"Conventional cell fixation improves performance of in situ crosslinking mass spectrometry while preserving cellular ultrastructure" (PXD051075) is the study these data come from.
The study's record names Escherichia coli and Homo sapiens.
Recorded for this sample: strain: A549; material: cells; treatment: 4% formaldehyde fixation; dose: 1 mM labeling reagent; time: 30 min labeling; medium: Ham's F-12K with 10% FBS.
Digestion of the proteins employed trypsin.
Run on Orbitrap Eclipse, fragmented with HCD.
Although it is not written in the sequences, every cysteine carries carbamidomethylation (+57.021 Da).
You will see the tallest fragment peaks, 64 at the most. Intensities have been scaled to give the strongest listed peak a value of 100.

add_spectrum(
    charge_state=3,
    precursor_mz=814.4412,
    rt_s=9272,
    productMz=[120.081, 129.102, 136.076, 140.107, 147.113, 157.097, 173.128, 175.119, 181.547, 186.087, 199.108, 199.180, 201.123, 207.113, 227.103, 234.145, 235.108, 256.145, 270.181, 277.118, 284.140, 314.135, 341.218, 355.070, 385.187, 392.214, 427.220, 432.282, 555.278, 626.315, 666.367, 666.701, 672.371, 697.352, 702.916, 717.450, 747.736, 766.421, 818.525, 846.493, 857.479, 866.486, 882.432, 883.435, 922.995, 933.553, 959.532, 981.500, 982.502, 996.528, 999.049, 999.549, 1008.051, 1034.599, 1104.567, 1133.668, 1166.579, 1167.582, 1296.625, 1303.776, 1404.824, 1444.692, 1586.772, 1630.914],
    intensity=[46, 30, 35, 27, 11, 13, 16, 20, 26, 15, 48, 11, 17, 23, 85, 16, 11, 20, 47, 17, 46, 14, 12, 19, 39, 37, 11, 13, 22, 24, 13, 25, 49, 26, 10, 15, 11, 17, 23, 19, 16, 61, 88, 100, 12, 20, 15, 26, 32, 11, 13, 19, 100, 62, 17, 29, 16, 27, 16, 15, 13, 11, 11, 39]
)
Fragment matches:
175.119 y1
818.525 y6
933.553 y7
1034.599 y8
1133.668 y9
1303.776 y11
1404.824 y12
702.916 y12^2
1630.914 y14
866.486 y15^2
959.532 y16^2
1008.051 y17^2
747.736 y19^3
201.123 b2
427.220 b4
857.479 y15-H2O^2
999.049 y17-H2O^2
173.128 a2
270.181 a3
314.135 internal-SPE
385.187 internal-PWT
120.081 imm F
999.549 y17-H2O^2 M+1
Likeliest peptide: LSPEPWTPETGLVTDAFK(prop)LKR (45%); alternatively LSPEPWTPETGLVTDAFKLK(prop)R (45%)
The doubt is over which residue is modified.
Measured neutral mass: 2440.302 Da